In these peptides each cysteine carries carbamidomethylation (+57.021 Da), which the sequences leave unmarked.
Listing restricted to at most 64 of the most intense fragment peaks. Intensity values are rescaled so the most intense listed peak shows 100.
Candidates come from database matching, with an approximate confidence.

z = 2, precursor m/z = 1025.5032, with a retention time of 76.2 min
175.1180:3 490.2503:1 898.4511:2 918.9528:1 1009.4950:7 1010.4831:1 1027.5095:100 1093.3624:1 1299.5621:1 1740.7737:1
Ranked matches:
* FKRFSHHSLPSSWDYR	low
Neutral mass: 2048.992 Da
Ion assignments:
175.1180 3 y1
490.2503 1 none
898.4511 2 none
918.9528 1 none
1009.4950 7 b8-H2O
1010.4831 1 b8-NH3
1027.5095 100 b8
1093.3624 1 none
1299.5621 1 none
1740.7737 1 none

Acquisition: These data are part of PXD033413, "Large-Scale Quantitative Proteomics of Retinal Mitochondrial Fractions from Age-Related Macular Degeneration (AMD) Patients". Derived from Homo sapiens. The sample: material: retinal pigment epithelium, organelle-enriched fraction; clinical group: no AMD (Minnesota Grading System stage 1). Proteolysis was carried out with trypsin. Spectra from Orbitrap Fusion Lumos.